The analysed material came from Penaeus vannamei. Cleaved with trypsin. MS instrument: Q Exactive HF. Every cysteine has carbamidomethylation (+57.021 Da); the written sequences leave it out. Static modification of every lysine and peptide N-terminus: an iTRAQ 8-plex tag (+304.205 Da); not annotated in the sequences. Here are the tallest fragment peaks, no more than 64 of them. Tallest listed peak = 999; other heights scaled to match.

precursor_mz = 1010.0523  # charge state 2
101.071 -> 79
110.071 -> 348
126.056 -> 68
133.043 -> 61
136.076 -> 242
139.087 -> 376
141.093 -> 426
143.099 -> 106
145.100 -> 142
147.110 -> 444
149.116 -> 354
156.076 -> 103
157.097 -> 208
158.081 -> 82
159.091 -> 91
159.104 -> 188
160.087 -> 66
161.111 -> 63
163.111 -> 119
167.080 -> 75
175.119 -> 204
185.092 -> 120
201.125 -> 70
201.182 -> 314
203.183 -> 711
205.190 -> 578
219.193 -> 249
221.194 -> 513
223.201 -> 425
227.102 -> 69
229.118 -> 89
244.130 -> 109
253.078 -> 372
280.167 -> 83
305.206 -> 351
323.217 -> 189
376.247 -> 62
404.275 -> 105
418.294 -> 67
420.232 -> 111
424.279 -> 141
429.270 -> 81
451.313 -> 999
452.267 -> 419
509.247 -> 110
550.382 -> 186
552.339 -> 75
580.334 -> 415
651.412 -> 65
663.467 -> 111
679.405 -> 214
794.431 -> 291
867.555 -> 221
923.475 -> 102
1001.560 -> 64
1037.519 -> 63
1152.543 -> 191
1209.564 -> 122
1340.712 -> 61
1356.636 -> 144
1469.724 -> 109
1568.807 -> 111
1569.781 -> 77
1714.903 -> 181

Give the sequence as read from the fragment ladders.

The precursor ion (m/z 1010.0523, charge 2+) has a neutral mass of 2018.090 Da.

Start at 19.018 (water plus a proton) and follow the y series from the C-terminus:
y1 451.313: +432.295 = K(+304.21)
y2 550.382: +99.069 = V
y3 663.467: +113.085 = L/I
y5 867.555: +204.088 = a mass that would fit F + G
y? 1340.712: +473.157 = an unread stretch
Gap between the last y ion and the whole peptide (MH+): 678.39 = an unread stretch

We read the b series from the N-terminus, starting from a proton (1.007):
b2 580.334: +579.327 = a mass that would fit F + Q, after taking off the terminal +304.21
b3 679.405: +99.071 = V
b4 794.431: +115.026 = D
b5 923.475: +129.044 = E
b6 1037.519: +114.044 = N
b7 1152.543: +115.024 = D
b8 1209.564: +57.021 = G
b9 1356.636: +147.072 = F
b10 1469.724: +113.088 = L/I
Whole peptide (MH+, less water) minus the last b ion: 531.36 = a mass that would fit K(+304.21) + V

Together the steps give {579.327}VDENDGFLVK, with each open stretch written as its mass. Leu and Ile weigh the same, so both are written L.

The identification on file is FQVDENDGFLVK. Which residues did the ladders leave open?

579.327: (itraq8)-FQ, 579.332 by calculation
Whole peptide: calculated 2018.093 Da, measured 2018.090.

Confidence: 99%
Assignments:
ion	m/z
y1	451.31
b2	580.33
b4	794.43
y5	867.56
b3	679.41
b7	1152.54
y2	550.38
b9	1356.64
a1	424.28
b8	1209.56
y3	663.47
b10	1469.72
b5	923.48
Q immonium	101.07
a2	552.34
a3	651.41
b6	1037.52
y9	1340.71